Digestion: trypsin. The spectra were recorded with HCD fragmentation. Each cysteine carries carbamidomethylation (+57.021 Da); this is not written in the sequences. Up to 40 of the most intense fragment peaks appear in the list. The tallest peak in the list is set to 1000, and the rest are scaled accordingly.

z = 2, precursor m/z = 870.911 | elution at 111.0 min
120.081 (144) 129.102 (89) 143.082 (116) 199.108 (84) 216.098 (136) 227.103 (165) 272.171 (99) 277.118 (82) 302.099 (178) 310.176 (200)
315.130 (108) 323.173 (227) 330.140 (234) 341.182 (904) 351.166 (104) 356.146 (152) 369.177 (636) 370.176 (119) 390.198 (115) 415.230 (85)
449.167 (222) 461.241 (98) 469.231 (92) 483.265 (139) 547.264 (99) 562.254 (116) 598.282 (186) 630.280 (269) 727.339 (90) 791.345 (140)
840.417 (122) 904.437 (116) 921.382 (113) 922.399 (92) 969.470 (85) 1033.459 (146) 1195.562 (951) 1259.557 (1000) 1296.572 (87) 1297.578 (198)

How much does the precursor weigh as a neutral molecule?
The m/z less the proton mass (1.00728), all multiplied by 2, is 1739.807 Da.

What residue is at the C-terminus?
Arginine, i.e. R.

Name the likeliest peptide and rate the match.
1. [Gln->pyro-Glu]-QGSLLPEELEDQM[Oxidation]PR, probability 99%

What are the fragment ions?
272.171 is y2; 547.264 is y4; 791.345 is y6; 1033.459 is y8; 1259.557 is y10; 630.280 is y10^2+; 369.177 is b4; 483.265 is y4-CH4SO; 727.339 is y6-CH4SO; 840.417 is y7-CH4SO; 1195.562 is y10-CH4SO; 598.282 is y10-CH4SO^2+; 351.166 is b4-H2O; 341.182 is a4; 356.146 is internal-PEE; 469.231 is internal-LPEE

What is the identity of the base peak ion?
mz=1259.557; ion=y10; description=the last 10 residues (PEELEDQMPR), charge 1+

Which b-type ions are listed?
b4.